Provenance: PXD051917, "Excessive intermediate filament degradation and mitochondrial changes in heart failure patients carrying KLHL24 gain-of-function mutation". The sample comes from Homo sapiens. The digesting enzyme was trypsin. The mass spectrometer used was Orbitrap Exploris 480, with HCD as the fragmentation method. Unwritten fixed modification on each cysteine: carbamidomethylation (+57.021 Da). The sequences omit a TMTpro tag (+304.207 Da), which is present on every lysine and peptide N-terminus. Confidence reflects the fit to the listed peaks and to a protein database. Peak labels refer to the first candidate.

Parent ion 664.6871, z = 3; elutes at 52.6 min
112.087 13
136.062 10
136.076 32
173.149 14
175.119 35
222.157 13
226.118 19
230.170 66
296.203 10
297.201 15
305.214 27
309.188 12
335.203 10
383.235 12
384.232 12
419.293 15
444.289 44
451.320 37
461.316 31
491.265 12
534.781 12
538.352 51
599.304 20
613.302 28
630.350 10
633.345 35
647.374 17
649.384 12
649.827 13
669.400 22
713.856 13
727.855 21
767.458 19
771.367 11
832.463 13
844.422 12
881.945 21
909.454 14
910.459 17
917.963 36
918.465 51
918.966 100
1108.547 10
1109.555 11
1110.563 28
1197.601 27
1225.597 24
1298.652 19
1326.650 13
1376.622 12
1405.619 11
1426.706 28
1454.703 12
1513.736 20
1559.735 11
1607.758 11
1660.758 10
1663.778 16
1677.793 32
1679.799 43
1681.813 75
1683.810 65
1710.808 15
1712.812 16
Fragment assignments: 451.320 -> y1 +K, 538.352 -> y2 +S, 767.458 -> y4 +TQ, 384.232 -> y4 2+, 461.316 -> b1 +R, 1225.597 -> b7, 613.302 -> b7 2+, 1326.650 -> b8 +T, 1454.703 -> b9 +Q, 727.855 -> b9 2+, 771.367 -> b10 2+ +S, 649.384 -> y3-NH3, 1513.736 -> y10-H2O, 669.400 -> b3-NH3, 335.203 -> b3-NH3 2+, 832.463 -> b4-NH3, 1197.601 -> a7, 1298.652 -> a8, 1426.706 -> a9, 112.087 -> immonium R-NH3, 136.076 -> immonium Y, 305.214 -> tag ion
Call: RPQYCSETQSK
ID confidence: firm
Lower-ranked matches: n/a
PTMs: only the fixed ones | Chemical formula: C72[13C]14H140N20[15N]4O27S | Calculated monoisotopic mass: 1991.0392 Da | Precursor mass error: +0.2 ppm | Share of listed intensity explained: 32% | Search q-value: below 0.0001 | Protein match: Myopalladin (MYPN, Q86TC9) | Precursor neutral mass: 1991.039 Da | Stretches of unproven order: P2-E7